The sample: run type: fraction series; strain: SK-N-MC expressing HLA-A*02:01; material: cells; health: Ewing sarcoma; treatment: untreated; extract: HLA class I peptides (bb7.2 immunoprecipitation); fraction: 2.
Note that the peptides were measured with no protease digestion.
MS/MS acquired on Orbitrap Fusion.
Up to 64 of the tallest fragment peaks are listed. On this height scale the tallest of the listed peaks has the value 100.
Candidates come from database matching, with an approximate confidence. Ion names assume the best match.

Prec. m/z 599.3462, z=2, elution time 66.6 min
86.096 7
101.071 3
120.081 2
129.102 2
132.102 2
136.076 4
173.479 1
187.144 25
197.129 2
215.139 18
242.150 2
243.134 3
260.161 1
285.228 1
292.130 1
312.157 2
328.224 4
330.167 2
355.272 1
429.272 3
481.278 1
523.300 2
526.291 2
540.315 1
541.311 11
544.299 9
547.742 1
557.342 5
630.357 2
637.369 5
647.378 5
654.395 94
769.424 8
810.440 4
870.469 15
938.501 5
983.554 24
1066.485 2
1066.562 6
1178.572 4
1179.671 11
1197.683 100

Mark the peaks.
132.102 y1 +L
557.342 y5
654.395 y6 +P
769.424 y7 +D
870.469 y8 +T
983.554 y9 +L
215.139 b2 +TL
328.224 b3 +L
429.272 b4 +T
544.299 b5 +D
540.315 y5-17
637.369 y6-17
197.129 b2-18
526.291 b5-18
187.144 a2
1197.683 prec
312.157 internal LTD-18
330.167 internal LTD
523.300 internal PPTAR
86.096 imm(L/I)

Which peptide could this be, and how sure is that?
TLLTDPPTARL
ID confidence: 0.99
Likely also present: KLIEYYQQL [z=2] - y2 260.161, b3 355.272, b5 647.378, b6 810.440, b7 938.501, b8 1066.562